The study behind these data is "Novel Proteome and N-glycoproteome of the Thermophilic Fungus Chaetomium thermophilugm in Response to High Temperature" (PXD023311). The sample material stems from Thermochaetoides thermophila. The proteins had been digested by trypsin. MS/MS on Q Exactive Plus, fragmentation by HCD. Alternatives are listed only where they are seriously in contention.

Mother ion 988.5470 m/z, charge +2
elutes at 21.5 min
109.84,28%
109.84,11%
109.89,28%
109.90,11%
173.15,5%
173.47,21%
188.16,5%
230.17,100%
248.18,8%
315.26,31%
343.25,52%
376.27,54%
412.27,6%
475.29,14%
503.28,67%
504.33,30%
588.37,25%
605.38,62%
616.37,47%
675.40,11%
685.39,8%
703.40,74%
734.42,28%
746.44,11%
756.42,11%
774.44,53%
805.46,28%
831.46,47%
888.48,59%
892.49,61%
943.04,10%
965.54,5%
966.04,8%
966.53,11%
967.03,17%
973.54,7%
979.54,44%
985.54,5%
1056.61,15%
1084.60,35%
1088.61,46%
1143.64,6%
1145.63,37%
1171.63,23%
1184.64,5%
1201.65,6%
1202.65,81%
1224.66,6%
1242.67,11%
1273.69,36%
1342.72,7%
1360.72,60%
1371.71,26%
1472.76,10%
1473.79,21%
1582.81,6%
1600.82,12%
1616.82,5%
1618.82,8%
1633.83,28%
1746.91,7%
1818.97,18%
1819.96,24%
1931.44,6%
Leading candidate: (+229.16)-LC(+57.02)LSAGGPVSAETQK(+229.16) (99%)
PTMs: a TMT 6/10/11-plex tag on the N-terminus, carbamidomethylation on C2 and a TMT 6/10/11-plex tag on K15; Theoretical neutral mass: 1975.0814 Da; Mass error: -1.0 ppm; Share of listed intensity explained: 84%; Cleavages seen: 14 of 14; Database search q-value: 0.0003; Source protein: AMP-dependent synthetase/ligase domain-containing protein (CTHT_0030170, G0S3P9); Position in protein: 426-440
Fragment annotation: 230.17 [tag ion]; 315.26 [a1+]; 343.25 [b1+]; 376.27 [y1+]; 475.29 [a2+]; 503.28 [b2+]; 504.33 [y2+]; 588.37 [a3+]; 605.38 [y3+]; 616.37 [b3+]; 675.40 [a4+]; 685.39 [b4-H2O+]; 703.40 [b4+]; 734.42 [y4+]; 746.44 [a5+]; 756.42 [b5-H2O+]; 774.44 [b5+]; 805.46 [y5+]; 831.46 [b6+]; 888.48 [b7+]; 892.49 [y6+]; 979.54 [parent-H2O++]; 985.54 [b8+]; 1056.61 [a9+]; 1084.60 [b9+]; 1088.61 [y8+]; 1143.64 [a10+]; 1145.63 [y9+]; 1171.63 [b10+]; 1184.64 [y10-H2O+]; 1202.65 [y10+]; 1224.66 [b11-H2O+]; 1242.67 [b11+]; 1273.69 [y11+]; 1342.72 [y12-H2O+]; 1360.72 [y12+]; 1371.71 [b12+]; 1472.76 [b13+]; 1582.81 [b14-H2O+]; 1600.82 [b14+]; 1616.82 [y14-NH3+]; 1633.83 [y14+]